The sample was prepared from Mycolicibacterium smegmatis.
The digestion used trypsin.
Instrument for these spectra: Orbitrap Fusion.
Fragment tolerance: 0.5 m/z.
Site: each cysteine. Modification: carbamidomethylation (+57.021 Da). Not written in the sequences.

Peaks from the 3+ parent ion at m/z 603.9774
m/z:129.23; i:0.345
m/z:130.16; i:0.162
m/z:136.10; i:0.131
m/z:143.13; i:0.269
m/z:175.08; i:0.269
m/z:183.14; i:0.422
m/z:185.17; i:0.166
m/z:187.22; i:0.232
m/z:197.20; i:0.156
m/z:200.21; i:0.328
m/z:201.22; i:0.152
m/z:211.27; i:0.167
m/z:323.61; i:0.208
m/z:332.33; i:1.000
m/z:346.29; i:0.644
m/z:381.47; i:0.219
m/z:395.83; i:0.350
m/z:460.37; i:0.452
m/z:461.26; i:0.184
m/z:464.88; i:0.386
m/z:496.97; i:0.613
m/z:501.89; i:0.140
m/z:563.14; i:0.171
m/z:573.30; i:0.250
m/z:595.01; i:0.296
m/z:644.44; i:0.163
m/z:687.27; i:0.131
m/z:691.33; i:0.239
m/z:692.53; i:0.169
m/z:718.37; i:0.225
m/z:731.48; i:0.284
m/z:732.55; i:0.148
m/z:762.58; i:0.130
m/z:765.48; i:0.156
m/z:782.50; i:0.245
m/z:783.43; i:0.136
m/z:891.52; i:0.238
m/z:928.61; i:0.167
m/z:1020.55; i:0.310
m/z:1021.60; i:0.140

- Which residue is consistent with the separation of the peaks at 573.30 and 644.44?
  Observed 71.14, residue mass 71.04, matched to alanine (A).

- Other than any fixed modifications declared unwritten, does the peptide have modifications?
  None.

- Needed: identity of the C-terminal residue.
  R (arginine).

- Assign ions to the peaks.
  175.08 y1, 460.37 y4, 573.30 y5, 644.44 y6, 731.48 y7, 891.52 y8, 1020.55 y9, 691.33 b6, 346.29 b6^2, 395.83 b7^2, 501.89 y9-18^2, 197.20 b2-17, 461.26 y4 iso1, 732.55 y7 iso1, 1021.60 y9 iso1

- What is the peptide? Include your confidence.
  #1 GRPGWHVECSAIALTR: 0.99